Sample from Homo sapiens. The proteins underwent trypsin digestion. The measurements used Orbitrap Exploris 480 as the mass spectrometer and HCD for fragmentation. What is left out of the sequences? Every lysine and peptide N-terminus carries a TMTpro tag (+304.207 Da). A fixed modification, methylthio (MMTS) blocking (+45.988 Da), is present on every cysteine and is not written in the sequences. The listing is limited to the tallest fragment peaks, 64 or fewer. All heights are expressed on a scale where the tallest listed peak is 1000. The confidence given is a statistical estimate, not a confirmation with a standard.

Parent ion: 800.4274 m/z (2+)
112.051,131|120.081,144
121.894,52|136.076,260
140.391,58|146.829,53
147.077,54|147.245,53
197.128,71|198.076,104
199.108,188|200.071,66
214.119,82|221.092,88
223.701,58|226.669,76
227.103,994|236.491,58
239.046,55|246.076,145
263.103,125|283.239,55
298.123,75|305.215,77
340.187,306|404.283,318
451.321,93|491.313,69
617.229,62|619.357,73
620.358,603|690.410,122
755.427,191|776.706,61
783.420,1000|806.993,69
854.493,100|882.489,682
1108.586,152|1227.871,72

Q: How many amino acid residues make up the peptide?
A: It contains 11 residues.

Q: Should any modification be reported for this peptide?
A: No modification to report.

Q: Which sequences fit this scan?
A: VSEYVPEIVNF
Confidence in the match: very strong

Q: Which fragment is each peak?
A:
b4	783.42
internal PE	227.10
b5	882.49
b3	620.36
b1	404.28
internal PEI	340.19
imm Y	136.08
a4	755.43
internal PE-CO	199.11
b7	1108.59
imm F	120.08
y2-NH3	263.10
a5	854.49
internal VN	214.12
cleaved tag	305.22
internal VP	197.13
b2	491.31

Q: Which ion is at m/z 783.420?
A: You are looking at b4 at m/z 783.420, which corresponds to the first 4 residues (VSEY), charge 1+.

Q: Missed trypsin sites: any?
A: Missed cleavages: none.

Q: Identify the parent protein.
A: Cysteine--tRNA ligase, cytoplasmic (CARS1, P49589), residues 241 to 251.

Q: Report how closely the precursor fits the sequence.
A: Since the calculated m/z is 800.4331, the error works out to -7.1 ppm.